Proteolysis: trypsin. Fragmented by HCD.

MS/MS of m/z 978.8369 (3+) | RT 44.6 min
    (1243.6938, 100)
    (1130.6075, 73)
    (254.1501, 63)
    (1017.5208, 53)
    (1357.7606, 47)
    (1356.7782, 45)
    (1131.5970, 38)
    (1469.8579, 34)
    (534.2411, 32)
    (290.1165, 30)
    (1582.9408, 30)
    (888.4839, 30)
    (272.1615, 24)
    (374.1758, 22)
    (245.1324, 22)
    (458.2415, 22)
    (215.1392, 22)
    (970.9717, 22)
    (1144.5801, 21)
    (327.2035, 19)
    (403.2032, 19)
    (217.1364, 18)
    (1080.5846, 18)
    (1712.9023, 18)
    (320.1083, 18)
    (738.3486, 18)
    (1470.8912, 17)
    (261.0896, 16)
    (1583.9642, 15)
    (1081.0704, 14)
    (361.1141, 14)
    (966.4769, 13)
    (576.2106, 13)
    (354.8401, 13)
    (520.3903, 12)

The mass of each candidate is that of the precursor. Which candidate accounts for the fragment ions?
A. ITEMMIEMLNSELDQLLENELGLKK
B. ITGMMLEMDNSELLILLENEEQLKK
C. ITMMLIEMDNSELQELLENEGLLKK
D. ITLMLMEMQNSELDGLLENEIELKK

ITGMMLEMDNSELLILLENEEQLKK, labeled B.

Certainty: almost certain
Explained peaks: 888.4839 = y7+; 1017.5208 = y8+; 1130.6075 = y9+; 1243.6938 = y10+; 1356.7782 = y11+; 1469.8579 = y12+; 1582.9408 = y13+; 1144.5801 = y19++; 215.1392 = b2+; 272.1615 = b3+; 403.2032 = b4+; 534.2411 = b5+; 254.1501 = b3-H2O+; 217.1364 = int(ML-CO); 245.1324 = int(ML); 261.0896 = int(EM); 290.1165 = int(TGM); 320.1083 = int(GMM); 374.1758 = int(MLE)